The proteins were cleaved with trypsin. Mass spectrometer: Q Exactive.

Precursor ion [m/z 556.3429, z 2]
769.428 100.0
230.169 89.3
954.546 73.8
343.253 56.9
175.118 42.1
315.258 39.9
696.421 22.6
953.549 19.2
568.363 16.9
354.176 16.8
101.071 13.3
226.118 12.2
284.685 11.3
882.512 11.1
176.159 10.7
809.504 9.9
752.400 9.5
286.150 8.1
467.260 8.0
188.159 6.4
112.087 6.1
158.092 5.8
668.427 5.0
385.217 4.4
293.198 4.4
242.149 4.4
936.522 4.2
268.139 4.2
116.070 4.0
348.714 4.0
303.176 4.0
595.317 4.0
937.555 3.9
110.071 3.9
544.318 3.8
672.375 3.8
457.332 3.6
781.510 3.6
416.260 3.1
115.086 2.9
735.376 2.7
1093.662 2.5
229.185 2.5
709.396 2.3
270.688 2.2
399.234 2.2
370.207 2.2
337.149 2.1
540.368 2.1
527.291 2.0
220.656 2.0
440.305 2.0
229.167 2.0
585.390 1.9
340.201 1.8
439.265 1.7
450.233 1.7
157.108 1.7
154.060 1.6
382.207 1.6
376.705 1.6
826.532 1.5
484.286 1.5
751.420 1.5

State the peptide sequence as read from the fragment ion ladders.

Precursor: m/z 556.3429; charge: 2+; neutral mass: 1110.671 Da.

Stepping through the y ions from the C-terminus, beginning from water plus a proton (19.018):
y1 175.118: +156.100 = R
y2 303.176: +128.058 = Q
y3 416.260: +113.084 = L/I
y4 544.318: +128.058 = Q
y5 672.375: +128.057 = Q
y6 769.428: +97.053 = P
Remainder from the last y ion to MH+: 342.25 = L/I with the terminal +229.16

b ions, from the N-terminus, starting at a proton (1.007):
b1 343.253: +342.246 = L/I with the terminal +229.16
b2 440.305: +97.052 = P
b3 568.363: +128.058 = Q
b4 696.421: +128.058 = Q
b5 809.504: +113.083 = L/I
b6 937.555: +128.051 = Q
Subtracting water and the last b ion from MH+: 156.11 = R

The peptide that matches is [TMT6plex]-LPQQLQR, with a calculated mass of 1110.671 Da. These steps cannot tell L from I.

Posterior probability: 0.99
Assigned peaks:
175.118  y1
303.176  y2
416.260  y3
544.318  y4
672.375  y5
769.428  y6
385.217  y6++
343.253  b1
440.305  b2
568.363  b3
696.421  b4
809.504  b5
937.555  b6
157.108  y1-H2O
158.092  y1-NH3
286.150  y2-NH3
399.234  y3-NH3
527.291  y4-NH3
752.400  y6-NH3
376.705  y6-NH3++
315.258  a1
540.368  a3
668.427  a4
781.510  a5
226.118  int(PQ)
242.149  int(QL)
354.176  int(PQQ)
370.207  int(QQL)
467.260  int(PQQL)
595.317  int(PQQLQ)
101.071  imm Q
112.087  imm R-NH3
230.169  cleaved tag